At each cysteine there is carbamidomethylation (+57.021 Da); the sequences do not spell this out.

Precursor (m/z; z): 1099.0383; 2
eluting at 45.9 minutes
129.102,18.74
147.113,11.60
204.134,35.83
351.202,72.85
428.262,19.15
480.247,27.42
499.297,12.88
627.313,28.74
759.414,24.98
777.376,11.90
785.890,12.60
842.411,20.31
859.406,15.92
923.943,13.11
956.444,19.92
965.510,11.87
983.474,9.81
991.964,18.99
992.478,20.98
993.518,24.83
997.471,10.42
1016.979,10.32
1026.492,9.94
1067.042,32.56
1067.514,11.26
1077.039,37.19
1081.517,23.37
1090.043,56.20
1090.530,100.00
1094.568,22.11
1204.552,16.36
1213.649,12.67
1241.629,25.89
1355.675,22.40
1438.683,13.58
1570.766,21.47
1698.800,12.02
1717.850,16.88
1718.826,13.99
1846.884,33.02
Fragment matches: 147.11 is y1, 204.13 is y2, 351.20 is y3, 480.25 is y4, 627.31 is y5, 842.41 is y7, 956.44 is y8, 1204.55 is y10, 1438.68 is y12, 1698.80 is y14, 991.96 is y17 2+, 428.26 is b4, 499.30 is b5, 759.41 is b7, 993.52 is b9, 1094.57 is b10, 1241.63 is b11, 1355.68 is b12, 1570.77 is b14, 785.89 is b14 2+, 1717.85 is b15, 859.41 is b15 2+, 1846.88 is b16, 923.94 is b16 2+, 997.47 is b17 2+, 129.10 is y1-H2O, 983.47 is y17-NH3 2+, 777.38 is b14-NH3 2+, 1016.98 is b18-H2O 2+, 1090.04 is prec-H2O 2+, 1090.53 is prec-NH3 2+
Interpretation: TLGRAPYSFTFNSQFEFGK (0.99)
PTMs: none; Chemical formula: C103H145N25O29; Calculated monoisotopic mass: 2196.0640 Da; Error: -0.9 ppm; Matched intensity: 81%; Backbone bonds with an ion: 13 of 18; Neutral mass: 2196.062 Da

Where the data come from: Recorded for this sample: run type: standard. Method used for fragmentation: HCD. The sample consists of synthetic peptides.